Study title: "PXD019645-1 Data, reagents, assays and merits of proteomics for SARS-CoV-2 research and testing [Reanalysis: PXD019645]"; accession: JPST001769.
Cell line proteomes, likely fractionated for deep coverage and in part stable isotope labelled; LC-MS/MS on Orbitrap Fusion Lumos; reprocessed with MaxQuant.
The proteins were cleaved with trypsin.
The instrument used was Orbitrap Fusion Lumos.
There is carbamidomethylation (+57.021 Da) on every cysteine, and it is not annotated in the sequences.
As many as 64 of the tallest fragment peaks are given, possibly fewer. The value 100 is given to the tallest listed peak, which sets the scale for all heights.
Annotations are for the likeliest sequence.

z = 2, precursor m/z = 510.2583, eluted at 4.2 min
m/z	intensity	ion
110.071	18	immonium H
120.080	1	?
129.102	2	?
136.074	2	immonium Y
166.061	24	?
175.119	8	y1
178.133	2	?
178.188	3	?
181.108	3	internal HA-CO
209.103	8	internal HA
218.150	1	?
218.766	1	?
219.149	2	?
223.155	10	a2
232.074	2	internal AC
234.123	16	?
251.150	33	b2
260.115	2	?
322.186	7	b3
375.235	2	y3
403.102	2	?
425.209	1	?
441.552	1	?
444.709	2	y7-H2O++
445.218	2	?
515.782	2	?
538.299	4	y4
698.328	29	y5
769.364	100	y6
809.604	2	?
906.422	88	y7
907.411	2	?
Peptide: IHACYTVR
How sure: secure, 99%
Modifications: only the fixed ones; Theoretical neutral mass: 1018.5018 Da; Share of listed intensity explained: 83%; Stretches of unproven order: T6-V7